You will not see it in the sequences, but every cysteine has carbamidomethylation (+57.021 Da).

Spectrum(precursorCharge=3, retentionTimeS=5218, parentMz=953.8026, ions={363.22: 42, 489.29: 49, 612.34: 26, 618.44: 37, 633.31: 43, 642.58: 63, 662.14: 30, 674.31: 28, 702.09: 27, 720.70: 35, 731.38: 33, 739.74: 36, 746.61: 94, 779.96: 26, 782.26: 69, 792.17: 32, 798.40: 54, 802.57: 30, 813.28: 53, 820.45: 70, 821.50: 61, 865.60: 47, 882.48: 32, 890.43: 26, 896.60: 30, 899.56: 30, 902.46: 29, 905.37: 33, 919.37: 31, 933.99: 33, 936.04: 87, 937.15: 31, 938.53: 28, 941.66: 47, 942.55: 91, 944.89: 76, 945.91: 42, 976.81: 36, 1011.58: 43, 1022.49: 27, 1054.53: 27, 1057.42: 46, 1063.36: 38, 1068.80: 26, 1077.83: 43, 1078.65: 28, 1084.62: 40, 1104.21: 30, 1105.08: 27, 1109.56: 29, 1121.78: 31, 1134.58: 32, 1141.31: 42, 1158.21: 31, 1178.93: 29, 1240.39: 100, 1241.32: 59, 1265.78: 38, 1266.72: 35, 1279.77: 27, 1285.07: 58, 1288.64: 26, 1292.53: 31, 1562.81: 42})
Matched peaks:
mz,ion
489.29,y4
820.45,y7
1265.78,y12
633.31,y12(2+)
702.09,y13(2+)
1562.81,y14
782.26,y14(2+)
1084.62,y19(2+)
1134.58,y20(2+)
1240.39,y22(2+)
942.55,b16(2+)
902.46,y8-NH3
363.22,b3-H2O
674.31,b6-H2O
1279.77,b11-H2O
1266.72,y12+i
Possible peptides:
1. ENHPDVQINLHCHSTTGVTMVTLQK (prob. 0.99)
Modifications: only the fixed ones
Error: +2.0 ppm
Cleavages seen: 9 of 24
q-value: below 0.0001
Observed mass: 2858.386 Da

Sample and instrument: Species of origin: Cutibacterium granulosum DSM 20700. The peptides come from proteins digested with trypsin. The measurements used Orbitrap Fusion Lumos as the mass spectrometer and CID for fragmentation. Low-resolution MS/MS; allow 0.5 m/z on fragment masses.